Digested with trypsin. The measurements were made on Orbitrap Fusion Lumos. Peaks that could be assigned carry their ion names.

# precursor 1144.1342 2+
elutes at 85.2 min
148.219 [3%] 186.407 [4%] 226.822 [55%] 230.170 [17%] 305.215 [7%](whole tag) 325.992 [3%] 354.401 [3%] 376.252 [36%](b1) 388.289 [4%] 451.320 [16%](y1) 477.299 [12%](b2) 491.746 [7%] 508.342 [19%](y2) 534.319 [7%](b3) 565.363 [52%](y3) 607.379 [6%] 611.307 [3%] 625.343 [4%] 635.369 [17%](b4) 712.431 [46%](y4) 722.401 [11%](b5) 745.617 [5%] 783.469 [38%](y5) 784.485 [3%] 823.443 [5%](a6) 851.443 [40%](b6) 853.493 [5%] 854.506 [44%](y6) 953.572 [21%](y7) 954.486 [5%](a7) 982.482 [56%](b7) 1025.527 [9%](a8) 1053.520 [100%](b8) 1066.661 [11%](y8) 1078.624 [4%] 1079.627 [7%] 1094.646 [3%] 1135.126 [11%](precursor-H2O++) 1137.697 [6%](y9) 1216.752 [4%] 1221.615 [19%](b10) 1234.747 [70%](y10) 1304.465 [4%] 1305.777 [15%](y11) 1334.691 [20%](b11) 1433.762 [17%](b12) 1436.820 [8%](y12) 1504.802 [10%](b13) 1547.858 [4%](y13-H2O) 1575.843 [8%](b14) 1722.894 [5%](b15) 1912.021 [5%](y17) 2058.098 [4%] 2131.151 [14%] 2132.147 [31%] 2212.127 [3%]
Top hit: [TMTpro]-ATGTSEMAPALVAAFGGK[TMTpro] 0.99
Modified residues: a TMTpro tag on the N-terminus and a TMTpro tag on K18
Bonds covered: 17 of 17
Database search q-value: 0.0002
Observed mass: 2286.254 Da
Stretches of unproven order: none